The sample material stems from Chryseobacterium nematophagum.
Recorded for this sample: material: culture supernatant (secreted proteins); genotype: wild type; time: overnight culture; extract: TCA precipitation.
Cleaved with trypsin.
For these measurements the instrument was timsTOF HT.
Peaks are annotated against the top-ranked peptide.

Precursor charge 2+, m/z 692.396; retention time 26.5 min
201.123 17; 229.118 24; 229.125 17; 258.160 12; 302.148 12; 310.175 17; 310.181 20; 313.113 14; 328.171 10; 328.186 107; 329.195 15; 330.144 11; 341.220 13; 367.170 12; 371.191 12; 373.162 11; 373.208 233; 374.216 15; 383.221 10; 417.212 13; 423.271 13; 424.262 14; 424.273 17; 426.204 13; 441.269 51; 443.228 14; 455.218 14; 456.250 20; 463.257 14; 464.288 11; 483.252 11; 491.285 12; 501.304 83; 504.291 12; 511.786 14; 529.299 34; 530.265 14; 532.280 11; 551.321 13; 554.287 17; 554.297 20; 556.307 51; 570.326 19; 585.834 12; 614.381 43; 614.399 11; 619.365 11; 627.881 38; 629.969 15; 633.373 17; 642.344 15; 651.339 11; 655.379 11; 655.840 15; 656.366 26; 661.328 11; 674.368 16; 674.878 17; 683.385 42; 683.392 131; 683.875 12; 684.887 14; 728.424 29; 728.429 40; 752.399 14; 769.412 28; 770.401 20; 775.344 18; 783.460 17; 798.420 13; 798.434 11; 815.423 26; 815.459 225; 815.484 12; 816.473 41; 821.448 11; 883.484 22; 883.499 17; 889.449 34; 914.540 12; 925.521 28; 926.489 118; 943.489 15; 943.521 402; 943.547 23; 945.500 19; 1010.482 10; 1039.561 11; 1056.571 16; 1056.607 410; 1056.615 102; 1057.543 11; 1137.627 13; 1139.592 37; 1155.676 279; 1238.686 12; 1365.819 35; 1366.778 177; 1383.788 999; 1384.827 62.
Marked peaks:
373.21	y3 +PEK
501.30	y4 +K
614.38	y5 +L
728.43	y6 +N
815.46	y7 +S
943.52	y8 +Q
1056.61	y9 +I
1155.68	y10 +V
627.88	y11 2+ +V
229.12	b2 +EV
328.19	b3 +V
441.27	b4 +I
656.37	b6 +QS
770.40	b7 +N
883.48	b8 +L
798.43	y7-NH3
925.52	y8-H2O
926.49	y8-NH3
463.26	y8-H2O 2+
1039.56	y9-NH3
619.37	y11-NH3 2+
310.18	b3-H2O
551.32	b5-H2O
752.40	b7-H2O
201.12	a2
683.39	prec-H2O 2+
683.88	prec-NH3 2+
1383.79	prec
341.22	int VIQ
443.23	int IQSN
Shortlist: {"EVVIQSNLKPEK": 0.99}
Modified residues: none
Molecular formula: C61H106N16O20
Monoisotopic mass: 1382.7769 Da
Matched intensity: 70%
Backbone bonds with an ion: 9 of 11
Measured neutral mass: 1382.777 Da